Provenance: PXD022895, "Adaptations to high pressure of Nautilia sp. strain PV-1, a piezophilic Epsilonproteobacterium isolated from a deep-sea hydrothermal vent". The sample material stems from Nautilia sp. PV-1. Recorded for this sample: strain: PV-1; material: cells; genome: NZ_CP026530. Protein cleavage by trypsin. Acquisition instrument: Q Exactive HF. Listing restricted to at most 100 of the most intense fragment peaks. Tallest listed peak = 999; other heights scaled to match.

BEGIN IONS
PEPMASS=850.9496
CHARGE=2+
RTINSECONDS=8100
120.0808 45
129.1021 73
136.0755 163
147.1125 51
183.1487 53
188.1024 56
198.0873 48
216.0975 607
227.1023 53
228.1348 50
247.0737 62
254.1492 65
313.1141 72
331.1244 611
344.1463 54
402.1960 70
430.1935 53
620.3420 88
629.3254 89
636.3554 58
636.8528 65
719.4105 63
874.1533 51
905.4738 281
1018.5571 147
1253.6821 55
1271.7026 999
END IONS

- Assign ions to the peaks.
  147.1125 (y1) | 620.3420 (y6) | 719.4105 (y7) | 905.4738 (y9) | 1018.5571 (y10) | 1271.7026 (y13) | 636.3554 (y13^2+) | 216.0975 (b2) | 331.1244 (b3) | 430.1935 (b4) | 129.1021 (y1-18) | 1253.6821 (y13-18) | 198.0873 (b2-18) | 313.1141 (b3-18) | 188.1024 (a2) | 402.1960 (a4) | 254.1492 (internal VPG) | 636.8528 (y13^2+ 13C)

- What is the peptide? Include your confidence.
  NTDVPGVIGEVGMTLAK - high, 99%

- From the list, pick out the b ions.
  b2, b3 and b4.